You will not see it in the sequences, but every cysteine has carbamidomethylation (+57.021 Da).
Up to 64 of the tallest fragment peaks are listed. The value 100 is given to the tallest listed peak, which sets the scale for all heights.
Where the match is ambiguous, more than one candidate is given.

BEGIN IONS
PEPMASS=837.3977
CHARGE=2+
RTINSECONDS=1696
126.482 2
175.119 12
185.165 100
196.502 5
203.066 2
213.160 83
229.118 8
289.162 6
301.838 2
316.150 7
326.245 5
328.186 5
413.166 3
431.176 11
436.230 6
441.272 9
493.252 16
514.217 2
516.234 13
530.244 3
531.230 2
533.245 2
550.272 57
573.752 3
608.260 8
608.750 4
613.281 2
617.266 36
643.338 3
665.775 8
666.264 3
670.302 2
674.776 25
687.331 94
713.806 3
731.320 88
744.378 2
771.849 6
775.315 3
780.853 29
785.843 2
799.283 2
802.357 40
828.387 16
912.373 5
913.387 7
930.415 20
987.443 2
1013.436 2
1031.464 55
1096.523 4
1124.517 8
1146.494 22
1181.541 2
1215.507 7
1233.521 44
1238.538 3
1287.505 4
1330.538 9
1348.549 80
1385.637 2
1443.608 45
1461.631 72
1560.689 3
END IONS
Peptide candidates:
* IVLDSDTQDHGGFNR: 99%
Calculated mass: 1672.7805 Da
Precursor error: +0.2 ppm
Matched intensity: 95%
Bond coverage: 14 of 14
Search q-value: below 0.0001
Taxon: Sordaria macrospora
Measured neutral mass: 1672.781 Da
Ions assigned: y1 = 175.119, y2 = 289.162, y3 = 436.230, y4 = 493.252, y5 = 550.272, y6 = 687.331, y7 = 802.357, y8 = 930.415, y9 = 1031.464, y9++ = 516.234, y10 = 1146.494, y10++ = 573.752, y11 = 1233.521, y11++ = 617.266, y12 = 1348.549, y12++ = 674.776, y13 = 1461.631, y13++ = 731.320, y14 = 1560.689, y14++ = 780.853, b2 = 213.160, b3 = 326.245, b4 = 441.272, b7 = 744.378, b10 = 1124.517, b11 = 1181.541, b13 = 1385.637, y5-NH3 = 533.245, y6-NH3 = 670.302, y8-NH3 = 913.387, y11-H2O = 1215.507, y11-H2O++ = 608.260, y11-NH3++ = 608.750, y12-H2O = 1330.538, y12-H2O++ = 665.775, y12-NH3++ = 666.264, y13-H2O = 1443.608, y14-H2O++ = 771.849, a2 = 185.165, a10 = 1096.523, precursor-H2O++ = 828.387, int. DS = 203.066, int. LD = 229.118, int. LDS = 316.150, int. VLD = 328.186, int. LDSD = 431.176

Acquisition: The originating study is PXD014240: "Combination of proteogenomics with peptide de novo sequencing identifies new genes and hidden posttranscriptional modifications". The sample was obtained from Sordaria macrospora. Conditions of this sample: strain: R19027 (wild type); genotype: wild type; genome: PRJNA391581; material: mycelium; time: 7 days; medium: BMM liquid medium; method: trypsin digestion, pH 8. Protease: trypsin.